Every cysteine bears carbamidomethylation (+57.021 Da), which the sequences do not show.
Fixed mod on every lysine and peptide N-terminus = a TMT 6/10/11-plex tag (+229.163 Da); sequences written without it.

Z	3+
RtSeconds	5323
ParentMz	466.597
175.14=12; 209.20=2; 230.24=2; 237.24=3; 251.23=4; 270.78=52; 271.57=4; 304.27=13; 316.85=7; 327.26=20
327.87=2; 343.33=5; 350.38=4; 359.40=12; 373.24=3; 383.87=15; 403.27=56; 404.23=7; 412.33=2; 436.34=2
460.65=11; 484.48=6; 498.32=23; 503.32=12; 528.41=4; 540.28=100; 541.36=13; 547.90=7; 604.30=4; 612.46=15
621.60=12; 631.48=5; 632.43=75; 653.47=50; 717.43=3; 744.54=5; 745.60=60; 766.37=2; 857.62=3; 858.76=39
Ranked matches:
- ICEILHVER 99%
Mods: only the fixed ones
Elemental formula: C58[13C]4H105N16[15N]O17S
Calculated mass: 1396.7700 Da
Share of listed intensity explained: 82%
Protein's organism: Paratrimastix pyriformis
Measured neutral mass: 1396.769 Da
Residues whose order the peaks leave open: none
Labelled peaks:
y(1): 175.14
y(4)(2+): 270.78
y(2): 304.27
y(5)(2+): 327.26
b(1): 343.33
b(4)(2+): 373.24
y(6)(2+): 383.87
y(3): 403.27
y(3) M+1: 404.23
prec-18(3+): 460.65
b(6)(2+): 498.32
b(2): 503.32
y(8)(2+): 528.41
y(4): 540.28
y(4) M+1: 541.36
b(7)(2+): 547.90
b(8)(2+): 612.46
b(3): 632.43
y(5): 653.47
b(4): 745.60

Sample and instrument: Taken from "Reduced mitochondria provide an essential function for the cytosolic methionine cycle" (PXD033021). The biological material was derived from Paratrimastix pyriformis. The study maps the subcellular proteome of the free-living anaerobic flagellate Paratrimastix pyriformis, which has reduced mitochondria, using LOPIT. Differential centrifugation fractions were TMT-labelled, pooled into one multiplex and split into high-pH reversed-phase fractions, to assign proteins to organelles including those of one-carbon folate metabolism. Sample conditions: material: cells; tmt channels: differential centrifugation subcellular fractions (LOPIT). Digestion: trypsin. Data were collected with CID fragmentation on Orbitrap Fusion. Fragment masses are of low resolution, good to about 0.5 m/z.